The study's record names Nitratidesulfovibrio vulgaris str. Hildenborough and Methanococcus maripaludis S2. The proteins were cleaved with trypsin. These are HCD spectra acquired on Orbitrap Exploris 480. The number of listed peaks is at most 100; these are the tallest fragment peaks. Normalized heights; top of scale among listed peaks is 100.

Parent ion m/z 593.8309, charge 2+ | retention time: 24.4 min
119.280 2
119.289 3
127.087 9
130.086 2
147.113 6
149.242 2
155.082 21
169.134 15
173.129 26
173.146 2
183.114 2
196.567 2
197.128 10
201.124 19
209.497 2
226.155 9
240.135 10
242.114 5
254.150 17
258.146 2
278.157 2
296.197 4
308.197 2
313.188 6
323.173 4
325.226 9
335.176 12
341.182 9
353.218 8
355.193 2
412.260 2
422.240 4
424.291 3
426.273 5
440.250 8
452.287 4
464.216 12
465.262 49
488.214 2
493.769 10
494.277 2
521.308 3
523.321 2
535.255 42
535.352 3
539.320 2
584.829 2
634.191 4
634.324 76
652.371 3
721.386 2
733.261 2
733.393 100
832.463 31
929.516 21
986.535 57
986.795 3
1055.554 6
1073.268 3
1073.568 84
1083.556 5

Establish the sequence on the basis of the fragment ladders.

Given a precursor m/z of 593.8309 and a charge of 2+, the neutral mass equals 1185.647 Da.

Stepping through the y ions from the C-terminus, beginning from water plus a proton (19.018):
y1 147.113: +128.095 = K
y2 278.157: +131.044 = M
y3 335.176: +57.019 = G
y4 464.216: +129.040 = E
y5 535.255: +71.039 = A
y6 634.324: +99.069 = V
y7 733.393: +99.069 = V
y8 832.463: +99.070 = V
y9 929.516: +97.053 = P
y10 986.535: +57.019 = G
y11 1073.568: +87.033 = S
Taking the last y ion from MH+ leaves 113.09 = L/I

b series from the N-terminal end, starting value H+ (1.007):
b2 201.124: +200.117 = a gap consistent with L/I + S, or T + V
b3 258.146: +57.022 = G

Match: ISGPVVVAEGMK, calculated mass 1185.643 Da. These steps cannot tell L from I.

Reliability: 0.99
Assignments:
internal GP-CO	127.09
y1-NH3	130.09
y1	147.11
internal GP	155.08
internal PV-CO	169.13
a2	173.13
b2-H2O	183.11
internal PV	197.13
b2	201.12
b3-H2O	240.14
internal SGP	242.11
internal GPV	254.15
b3	258.15
y2	278.16
internal PVV	296.20
y3	335.18
internal SGPV	341.18
internal GPVV	353.22
y4	464.22
y9 2+	465.26
y10 2+	493.77
y5	535.26
precursor-H2O 2+	584.83
y6	634.32
y7	733.39
y8	832.46
y9	929.52
y10	986.54
y11-H2O	1055.55
y11	1073.57